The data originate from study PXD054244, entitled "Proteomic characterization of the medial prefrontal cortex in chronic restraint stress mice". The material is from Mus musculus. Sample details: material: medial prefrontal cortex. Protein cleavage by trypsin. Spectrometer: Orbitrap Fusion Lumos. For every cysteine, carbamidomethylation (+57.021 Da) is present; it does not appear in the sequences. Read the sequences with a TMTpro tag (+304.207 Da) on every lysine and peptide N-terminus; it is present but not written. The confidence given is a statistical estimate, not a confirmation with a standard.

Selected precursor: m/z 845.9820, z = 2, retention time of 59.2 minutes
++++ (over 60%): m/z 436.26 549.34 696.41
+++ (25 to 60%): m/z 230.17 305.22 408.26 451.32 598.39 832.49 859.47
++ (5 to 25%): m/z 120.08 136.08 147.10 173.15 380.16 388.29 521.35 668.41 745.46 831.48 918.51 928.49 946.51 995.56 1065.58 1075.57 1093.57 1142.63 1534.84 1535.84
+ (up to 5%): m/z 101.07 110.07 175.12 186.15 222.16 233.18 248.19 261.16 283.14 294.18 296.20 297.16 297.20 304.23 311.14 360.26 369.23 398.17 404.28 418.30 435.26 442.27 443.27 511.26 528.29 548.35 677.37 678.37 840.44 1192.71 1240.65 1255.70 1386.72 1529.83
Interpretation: MLFYSFFK, confident
Mods: only the fixed ones
Precursor mass error: +2.6 ppm
Explained intensity: 77%
Bond coverage: 7 of 7
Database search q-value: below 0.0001
Protein: U6 snRNA-associated Sm-like protein LSm2 (Lsm2, O35900)
Position in protein: 1-8
Peak identities:
- 120.08: Imm-F
- 136.08: Imm-Y
- 261.16: internal-LF
- 283.14: internal-FY-CO
- 305.22: whole tag
- 311.14: internal-FY
- 380.16: internal-FYS-H2O
- 398.17: internal-FYS
- 408.26: a1
- 436.26: b1
- 451.32: y1
- 521.35: a2
- 549.34: b2
- 598.39: y2
- 668.41: a3
- 696.41: b3
- 745.46: y3
- 831.48: a4
- 832.49: y4
- 859.47: b4
- 918.51: a5
- 928.49: b5-H2O
- 946.51: b5
- 995.56: y5
- 1065.58: a6
- 1075.57: b6-H2O
- 1093.57: b6
- 1142.63: y6
- 1240.65: b7
- 1255.70: y7